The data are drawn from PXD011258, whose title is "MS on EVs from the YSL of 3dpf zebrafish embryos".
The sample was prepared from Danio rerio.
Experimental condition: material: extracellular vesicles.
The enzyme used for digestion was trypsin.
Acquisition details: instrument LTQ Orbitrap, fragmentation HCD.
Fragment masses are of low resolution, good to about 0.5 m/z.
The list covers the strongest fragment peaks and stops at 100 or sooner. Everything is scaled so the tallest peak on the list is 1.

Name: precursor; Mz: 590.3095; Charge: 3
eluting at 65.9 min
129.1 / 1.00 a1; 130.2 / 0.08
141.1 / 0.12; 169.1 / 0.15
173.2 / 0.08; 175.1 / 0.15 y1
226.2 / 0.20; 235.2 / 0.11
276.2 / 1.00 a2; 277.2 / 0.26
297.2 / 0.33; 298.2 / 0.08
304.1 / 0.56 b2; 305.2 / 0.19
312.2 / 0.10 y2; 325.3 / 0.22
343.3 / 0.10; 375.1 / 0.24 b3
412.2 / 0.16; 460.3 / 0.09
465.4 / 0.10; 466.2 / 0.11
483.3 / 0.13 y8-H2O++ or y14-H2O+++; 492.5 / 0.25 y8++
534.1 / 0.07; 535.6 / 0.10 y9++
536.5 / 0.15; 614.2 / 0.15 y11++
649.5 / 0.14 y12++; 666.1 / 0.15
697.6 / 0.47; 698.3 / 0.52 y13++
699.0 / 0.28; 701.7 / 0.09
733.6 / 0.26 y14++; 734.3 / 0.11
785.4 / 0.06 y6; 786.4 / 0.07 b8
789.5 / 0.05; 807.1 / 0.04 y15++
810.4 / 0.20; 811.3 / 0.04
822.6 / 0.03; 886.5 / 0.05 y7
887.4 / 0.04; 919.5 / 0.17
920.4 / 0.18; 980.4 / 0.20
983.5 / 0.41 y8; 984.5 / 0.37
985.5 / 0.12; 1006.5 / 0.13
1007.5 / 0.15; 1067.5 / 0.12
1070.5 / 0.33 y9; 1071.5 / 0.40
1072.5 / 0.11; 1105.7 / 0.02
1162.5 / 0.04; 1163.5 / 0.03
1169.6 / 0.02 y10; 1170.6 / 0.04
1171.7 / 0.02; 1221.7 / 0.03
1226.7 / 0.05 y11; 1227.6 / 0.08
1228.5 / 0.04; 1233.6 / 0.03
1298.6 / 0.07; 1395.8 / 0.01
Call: [Carbamidomethyl]-VFAPAGVSPTVM[Oxidation]NLHR 0.80 / another sequence or form 0.20
Neutral mass: 1767.907 Da